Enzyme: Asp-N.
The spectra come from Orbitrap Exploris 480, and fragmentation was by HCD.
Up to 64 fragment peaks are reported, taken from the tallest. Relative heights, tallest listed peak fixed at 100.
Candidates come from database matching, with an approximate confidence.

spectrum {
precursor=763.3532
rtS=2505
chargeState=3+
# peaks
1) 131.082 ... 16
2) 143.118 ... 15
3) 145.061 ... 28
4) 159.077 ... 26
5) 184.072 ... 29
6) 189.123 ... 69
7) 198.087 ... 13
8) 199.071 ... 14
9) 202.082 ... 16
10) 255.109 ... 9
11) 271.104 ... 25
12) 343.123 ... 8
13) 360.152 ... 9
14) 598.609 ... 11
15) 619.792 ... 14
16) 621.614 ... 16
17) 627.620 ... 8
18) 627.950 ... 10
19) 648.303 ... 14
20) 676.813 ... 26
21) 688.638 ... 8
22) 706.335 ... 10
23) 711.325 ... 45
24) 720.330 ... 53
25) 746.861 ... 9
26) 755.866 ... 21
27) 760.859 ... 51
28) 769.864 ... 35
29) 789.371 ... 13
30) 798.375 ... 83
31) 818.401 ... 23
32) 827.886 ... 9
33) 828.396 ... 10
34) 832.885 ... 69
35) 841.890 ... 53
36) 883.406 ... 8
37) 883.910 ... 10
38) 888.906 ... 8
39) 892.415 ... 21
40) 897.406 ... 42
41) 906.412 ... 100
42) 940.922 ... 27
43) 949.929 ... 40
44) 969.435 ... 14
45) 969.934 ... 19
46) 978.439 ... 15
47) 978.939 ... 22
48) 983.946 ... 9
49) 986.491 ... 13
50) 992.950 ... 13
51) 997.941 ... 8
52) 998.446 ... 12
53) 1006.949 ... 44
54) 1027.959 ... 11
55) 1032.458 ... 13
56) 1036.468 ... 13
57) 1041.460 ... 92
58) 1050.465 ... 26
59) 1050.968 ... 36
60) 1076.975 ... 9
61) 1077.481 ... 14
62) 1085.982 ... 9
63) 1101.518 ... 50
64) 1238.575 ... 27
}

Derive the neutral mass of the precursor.
In daltons, 2287.038, from (m/z − 1.00728) × 3.

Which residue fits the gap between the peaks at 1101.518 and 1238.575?
Gap 137.057: histidine (H), residue mass 137.059.

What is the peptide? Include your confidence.
DGSTLRTSPADHGGSVGSESGGSAV
Match probability: 99%

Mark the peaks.
189.123: y2, 1050.465: y13, 818.401: b8, 986.491: b10, 1101.518: b11, 1238.575: b12, 619.792: b12++, 648.303: b13++, 676.813: b14++, 720.330: b15++, 769.864: b16++, 798.375: b17++, 841.890: b18++, 906.412: b19++, 949.929: b20++, 978.439: b21++, 1006.949: b22++, 1085.982: b24++, 1032.458: y13-H2O, 343.123: b4-H2O, 711.325: b15-H2O++, 760.859: b16-H2O++, 789.371: b17-H2O++, 832.885: b18-H2O++, 897.406: b19-H2O++, 940.922: b20-H2O++, 969.435: b21-H2O++, 969.934: b21-NH3++, 997.941: b22-H2O++, 1041.460: b23-H2O++, 1076.975: b24-H2O++, 145.061: a2, 131.082: internal SA-CO, 159.077: internal SA, 184.072: internal GGS-H2O, 202.082: internal GGS, 978.939: b21++ M+1, 998.446: b22-H2O++ M+1, 1077.481: b24-H2O++ M+1

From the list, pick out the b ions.
b8, b10, b11, b12, b13, b14, b15, b16, b17, b18, b19, b20, b21, b22 and b24.